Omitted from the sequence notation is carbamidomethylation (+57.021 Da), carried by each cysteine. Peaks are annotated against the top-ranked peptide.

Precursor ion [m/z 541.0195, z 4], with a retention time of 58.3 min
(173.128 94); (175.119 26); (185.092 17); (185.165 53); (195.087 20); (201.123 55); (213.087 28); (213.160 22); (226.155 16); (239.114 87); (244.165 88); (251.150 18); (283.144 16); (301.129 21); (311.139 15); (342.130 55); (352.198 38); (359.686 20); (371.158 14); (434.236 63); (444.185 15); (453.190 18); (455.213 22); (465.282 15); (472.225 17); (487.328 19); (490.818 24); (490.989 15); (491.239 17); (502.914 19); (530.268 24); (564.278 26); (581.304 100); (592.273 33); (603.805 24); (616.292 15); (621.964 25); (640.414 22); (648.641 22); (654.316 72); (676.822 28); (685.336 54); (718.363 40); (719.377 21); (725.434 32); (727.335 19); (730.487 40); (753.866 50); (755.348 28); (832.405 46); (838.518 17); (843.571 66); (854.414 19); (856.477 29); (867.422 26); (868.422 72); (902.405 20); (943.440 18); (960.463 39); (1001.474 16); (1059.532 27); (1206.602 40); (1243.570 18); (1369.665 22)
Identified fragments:
175.12  y1+ +R
434.24  y4+ +TSA
581.30  y5+ +F
718.36  y6+ +H
359.69  y6++
832.41  y7+ +N
960.46  y8+ +Q
1059.53  y9+ +V
530.27  y9++
1206.60  y10+ +F
603.81  y10++
1369.67  y11+ +Y
685.34  y11++
753.87  y12++ +H
502.91  y12+++
621.96  y15+++ +DEL
654.32  y16+++ +P
490.99  y16++++
201.12  b2+ +VT
564.28  y5-NH3+
943.44  y8-NH3+
472.23  y8-NH3++
676.82  y11-NH3++
173.13  a2+
185.09  int PD-CO
213.09  int PD
251.15  int LH
283.14  int YF-CO
301.13  int HY
311.14  int YF
342.13  int PDE
455.21  int PDEL
592.27  int PDELH
491.24  y16++++ M+1
Best candidate: VTPDELHYFVQNHFTSAR (confidence 99%)
Modified residues: none
Calculated mass: 2160.0389 Da
Cleavages seen: 12 of 17
Protein match: Cytochrome b-c1 complex subunit 2, mitochondrial (LOC113932530, A0A6J2EFB9)
Protein positions: 200-217
Organism: Zalophus californianus
Measured neutral mass: 2160.049 Da
Residues the ladder does not order: V1-T2, D4-L6, T15-A17
Probable second peptide in the scan: THILLFLPK (2+, m/z 541.34): b2+ 239.11, y2+ 244.17, b3+ 352.20, b4+ 465.28, b6+ 725.43, y6+ 730.49, b7+ 838.52, y7+ 843.57

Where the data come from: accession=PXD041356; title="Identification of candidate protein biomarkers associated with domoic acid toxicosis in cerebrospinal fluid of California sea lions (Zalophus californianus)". This one is from Zalophus californianus. Experimental condition: material: cerebrospinal fluid; setting: stranded animals in rehabilitation, collected post-mortem. The protease here was trypsin. Spectra were acquired on Orbitrap Fusion Lumos.